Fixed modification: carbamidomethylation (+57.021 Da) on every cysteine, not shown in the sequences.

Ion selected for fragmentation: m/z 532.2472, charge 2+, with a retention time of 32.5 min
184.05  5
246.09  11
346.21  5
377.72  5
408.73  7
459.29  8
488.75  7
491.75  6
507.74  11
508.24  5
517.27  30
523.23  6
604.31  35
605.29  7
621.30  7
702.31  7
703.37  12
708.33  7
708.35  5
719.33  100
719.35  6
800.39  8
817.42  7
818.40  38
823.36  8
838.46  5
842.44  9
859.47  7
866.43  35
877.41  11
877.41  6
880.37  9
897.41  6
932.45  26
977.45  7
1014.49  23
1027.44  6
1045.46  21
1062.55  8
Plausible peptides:
- MNVN(deam)SGAVDR	98%
Chemical formula: C41H70N14O17S
Error: +3.2 ppm
Intensity explained: 48%
Backbone bonds with an ion: 5 of 9
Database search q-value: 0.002
Fragment ions: [(517.27, "y5"), (604.31, "y6"), (719.33, "y7"), (818.40, "y8"), (932.45, "y9"), (246.09, "b2"), (702.31, "y7-NH3"), (800.39, "y8-H2O")]

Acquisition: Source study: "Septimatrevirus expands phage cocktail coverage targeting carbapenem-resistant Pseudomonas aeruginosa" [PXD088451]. Digestion of the proteins employed trypsin. Data acquired on timsTOF HT.